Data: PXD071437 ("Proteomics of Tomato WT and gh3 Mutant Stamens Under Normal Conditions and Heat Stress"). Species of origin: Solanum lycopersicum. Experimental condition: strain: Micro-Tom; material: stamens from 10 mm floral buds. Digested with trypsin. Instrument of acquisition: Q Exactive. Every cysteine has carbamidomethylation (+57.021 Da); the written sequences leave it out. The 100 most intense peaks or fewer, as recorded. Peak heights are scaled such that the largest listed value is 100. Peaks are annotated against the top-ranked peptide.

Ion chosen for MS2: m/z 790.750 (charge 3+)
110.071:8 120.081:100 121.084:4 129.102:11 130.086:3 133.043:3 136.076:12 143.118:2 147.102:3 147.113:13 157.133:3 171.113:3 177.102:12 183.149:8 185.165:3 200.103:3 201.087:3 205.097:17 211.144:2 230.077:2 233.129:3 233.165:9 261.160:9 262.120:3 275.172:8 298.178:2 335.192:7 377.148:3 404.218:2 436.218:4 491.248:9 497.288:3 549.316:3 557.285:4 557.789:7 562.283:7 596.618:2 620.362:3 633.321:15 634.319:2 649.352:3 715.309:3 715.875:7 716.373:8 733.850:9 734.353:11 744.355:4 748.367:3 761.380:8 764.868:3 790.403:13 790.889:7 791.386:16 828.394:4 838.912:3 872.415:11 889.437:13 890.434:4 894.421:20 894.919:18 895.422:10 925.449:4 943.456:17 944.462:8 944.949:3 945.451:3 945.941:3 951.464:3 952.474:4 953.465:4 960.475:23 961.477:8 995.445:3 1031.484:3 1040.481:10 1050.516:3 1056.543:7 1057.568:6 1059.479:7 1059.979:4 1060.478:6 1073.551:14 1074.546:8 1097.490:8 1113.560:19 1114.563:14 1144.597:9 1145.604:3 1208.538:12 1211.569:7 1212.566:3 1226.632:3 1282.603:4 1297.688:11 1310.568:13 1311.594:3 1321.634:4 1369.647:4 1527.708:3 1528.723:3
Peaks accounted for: 147.113 is y1; 275.172 is y3; 404.218 is y4; 491.248 is y5; 562.283 is y6; 633.321 is y7; 761.380 is y8; 889.437 is y9; 960.475 is y10; 1073.551 is y11; 1144.597 is y12; 497.288 is b4; 943.456 is b10; 1056.543 is b11; 1113.560 is b12; 557.285 is b12^2+; 1297.688 is b14; 649.352 is b14^2+; 129.102 is y1-H2O; 130.086 is y1-NH3; 744.355 is y8-NH3; 872.415 is y9-NH3; 436.218 is y9-H2O^2+; 925.449 is b10-H2O; 143.118 is internal GI-CO; 171.113 is internal GI; 200.103 is internal AQ; 233.165 is internal FI-CO; 261.160 is internal FI; 110.071 is immonium H; 120.081 is immonium F; 121.084 is immonium F iso1; 634.319 is y7 iso1; 890.434 is y9 iso1; 944.462 is b10 iso1; 961.477 is y10 iso1; 1074.546 is y11 iso1; 1114.563 is b12 iso1; 1145.604 is y12 iso1
Sequence: HVFITGGSSGIGLALAQQAASEGAK
Estimated confidence: 99%
Mods: none
Chemical formula: C103H168N30O34
Protein's organism: Solanum lycopersicum
Observed mass: 2369.228 Da
Order not fixed by the main ion series: H1-I4, T5-G10, G23-A24